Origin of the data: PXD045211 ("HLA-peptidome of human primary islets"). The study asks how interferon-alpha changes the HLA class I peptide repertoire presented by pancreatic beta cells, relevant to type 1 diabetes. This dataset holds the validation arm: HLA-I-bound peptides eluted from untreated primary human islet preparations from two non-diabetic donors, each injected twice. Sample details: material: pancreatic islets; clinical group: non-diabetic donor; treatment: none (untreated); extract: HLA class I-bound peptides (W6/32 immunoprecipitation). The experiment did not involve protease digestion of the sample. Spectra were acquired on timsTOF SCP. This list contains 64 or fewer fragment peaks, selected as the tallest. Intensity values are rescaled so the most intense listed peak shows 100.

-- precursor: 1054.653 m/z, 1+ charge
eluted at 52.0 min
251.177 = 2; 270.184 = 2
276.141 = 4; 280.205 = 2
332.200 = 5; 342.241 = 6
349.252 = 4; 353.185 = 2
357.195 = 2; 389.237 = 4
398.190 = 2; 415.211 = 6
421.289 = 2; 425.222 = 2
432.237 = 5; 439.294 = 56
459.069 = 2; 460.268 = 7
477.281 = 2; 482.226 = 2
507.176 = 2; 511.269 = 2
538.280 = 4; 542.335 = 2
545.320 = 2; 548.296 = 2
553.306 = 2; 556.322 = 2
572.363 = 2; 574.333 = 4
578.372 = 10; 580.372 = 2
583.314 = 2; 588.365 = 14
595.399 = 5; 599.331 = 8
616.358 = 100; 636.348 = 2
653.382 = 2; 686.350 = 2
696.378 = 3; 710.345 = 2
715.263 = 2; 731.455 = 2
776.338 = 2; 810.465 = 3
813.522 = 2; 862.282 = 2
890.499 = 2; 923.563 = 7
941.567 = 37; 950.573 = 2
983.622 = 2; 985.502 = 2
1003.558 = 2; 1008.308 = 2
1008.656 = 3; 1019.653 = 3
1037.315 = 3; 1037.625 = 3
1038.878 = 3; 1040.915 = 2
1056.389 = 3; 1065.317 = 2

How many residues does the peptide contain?
The peptide is 9 residues long.

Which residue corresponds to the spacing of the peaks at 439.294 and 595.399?
They sit 156.105 apart, and that matches arginine (R) (residue mass 156.101).

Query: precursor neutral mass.
The m/z less the proton mass (1.00728), all multiplied by 1, is 1053.646 Da.

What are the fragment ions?
y3+ +PLI at 342.241 | y4+ +P at 439.294 | y5+ +R at 595.399 | y8+ +LFQ at 983.622 | b3+ +ALF at 332.200 | b4+ +Q at 460.268 | b5+ +R at 616.358 | b7+ +PP at 810.465 | b8+ +L at 923.563 | y4-H2O+ at 421.289 | y5-NH3+ at 578.372 | b5-NH3+ at 599.331 | b6-NH3+ at 696.378 | a5+ at 588.365 | prec-NH3+ at 1037.625 | FQ internal at 276.141 | FQR internal at 432.237 | LFQR internal at 545.320

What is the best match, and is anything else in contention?
ALFQRPPLI (almost certain, 99%)

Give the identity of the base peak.
The peak at m/z 616.358 is assigned to b5+, which represents the first 5 residues (ALFQR), charge 1+.

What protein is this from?
H/ACA ribonucleoprotein complex subunit DKC1 (DKC1, O60832), residues 179 to 187.